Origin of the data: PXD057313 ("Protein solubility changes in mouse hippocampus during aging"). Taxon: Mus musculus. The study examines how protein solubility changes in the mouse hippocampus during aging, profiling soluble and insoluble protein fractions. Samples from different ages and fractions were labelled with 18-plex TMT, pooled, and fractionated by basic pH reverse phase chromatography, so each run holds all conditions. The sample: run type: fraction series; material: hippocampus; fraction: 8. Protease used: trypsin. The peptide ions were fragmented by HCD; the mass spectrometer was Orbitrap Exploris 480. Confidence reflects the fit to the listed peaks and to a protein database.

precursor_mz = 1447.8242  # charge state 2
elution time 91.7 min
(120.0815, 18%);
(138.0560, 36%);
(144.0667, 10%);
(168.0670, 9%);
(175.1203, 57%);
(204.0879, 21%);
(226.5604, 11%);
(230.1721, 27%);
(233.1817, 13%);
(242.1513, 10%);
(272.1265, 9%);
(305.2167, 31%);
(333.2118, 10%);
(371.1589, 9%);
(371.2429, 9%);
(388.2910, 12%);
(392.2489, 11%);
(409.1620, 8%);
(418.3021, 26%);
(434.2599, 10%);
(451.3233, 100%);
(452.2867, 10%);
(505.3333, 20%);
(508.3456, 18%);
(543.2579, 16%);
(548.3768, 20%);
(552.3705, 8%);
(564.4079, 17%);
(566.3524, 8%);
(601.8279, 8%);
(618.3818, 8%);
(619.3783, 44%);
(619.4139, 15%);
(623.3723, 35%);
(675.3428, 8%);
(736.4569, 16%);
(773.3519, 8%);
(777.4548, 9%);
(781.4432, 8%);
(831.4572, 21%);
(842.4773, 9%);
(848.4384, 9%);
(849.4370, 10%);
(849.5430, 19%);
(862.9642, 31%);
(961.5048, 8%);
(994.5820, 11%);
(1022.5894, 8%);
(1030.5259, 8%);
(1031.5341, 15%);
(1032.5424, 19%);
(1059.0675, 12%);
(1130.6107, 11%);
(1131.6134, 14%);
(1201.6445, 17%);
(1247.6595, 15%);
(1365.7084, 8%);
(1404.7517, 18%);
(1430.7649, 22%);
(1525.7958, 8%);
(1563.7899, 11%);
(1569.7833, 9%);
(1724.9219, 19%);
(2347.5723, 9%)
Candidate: [+304.2071]-SINPDEAVAYGAAVQAAILIGDK[+304.2071]
ID confidence: almost certain, 99%
Molecular formula: C117[13C]14H214N28[15N]4O40; Theoretical neutral mass: 2893.6046 Da; Precursor error: +10.1 ppm; Share of listed intensity explained: 37%; Cleavages seen: 12 of 22; Precursor neutral mass: 2893.634 Da
Annotation:
451.32  y1
619.38  b3
623.37  y3
305.22  whole tag
831.46  b5
505.33  b2
1032.54  b7 iso1
849.54  y5
1201.64  b9
736.46  y4
1031.53  b7
1131.61  b8 iso1
1130.61  b8
392.25  b1
242.15  internal AVA
566.35  y2